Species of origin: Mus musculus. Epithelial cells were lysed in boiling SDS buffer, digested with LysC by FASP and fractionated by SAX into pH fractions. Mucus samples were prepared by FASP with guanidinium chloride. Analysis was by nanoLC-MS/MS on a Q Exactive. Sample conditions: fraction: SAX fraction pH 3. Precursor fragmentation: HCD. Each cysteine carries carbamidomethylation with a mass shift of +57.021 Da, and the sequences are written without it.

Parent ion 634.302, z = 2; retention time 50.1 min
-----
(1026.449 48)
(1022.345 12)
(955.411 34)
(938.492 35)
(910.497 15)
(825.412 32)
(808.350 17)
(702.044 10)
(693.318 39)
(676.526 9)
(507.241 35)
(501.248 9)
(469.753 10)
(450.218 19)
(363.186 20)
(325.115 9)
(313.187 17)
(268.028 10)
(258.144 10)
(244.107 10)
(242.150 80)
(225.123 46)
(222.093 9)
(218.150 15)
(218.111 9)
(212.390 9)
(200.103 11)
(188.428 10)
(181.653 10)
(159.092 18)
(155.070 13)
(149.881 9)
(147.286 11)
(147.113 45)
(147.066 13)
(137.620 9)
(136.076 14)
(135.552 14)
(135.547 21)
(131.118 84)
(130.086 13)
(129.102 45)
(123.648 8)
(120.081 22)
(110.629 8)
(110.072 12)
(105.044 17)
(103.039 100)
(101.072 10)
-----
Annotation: 101.072 = imm(Q); 120.081 = imm(F); 129.102 = y1-H2O; 130.086 = y1-NH3; 147.113 = y1; 159.092 = imm(W); 200.103 = internal QA; 225.123 = b2-NH3; 242.150 = b2; 244.107 = internal WG; 258.144 = y2-H2O; 313.187 = b3; 363.186 = y3; 450.218 = y4; 507.241 = y5; 693.318 = y6; 808.350 = y7; 955.411 = y8; 1026.449 = y9
Sequence: LQAFDWGSSEK
Posterior probability: 99%
Modifications: none; Bonds covered: 8 of 10; Protein match: Lysosomal acid lipase/cholesteryl ester hydrolase (Lipa, Q9Z0M5); Residues: 303-313; Organism: Mus musculus; Neutral mass: 1266.589 Da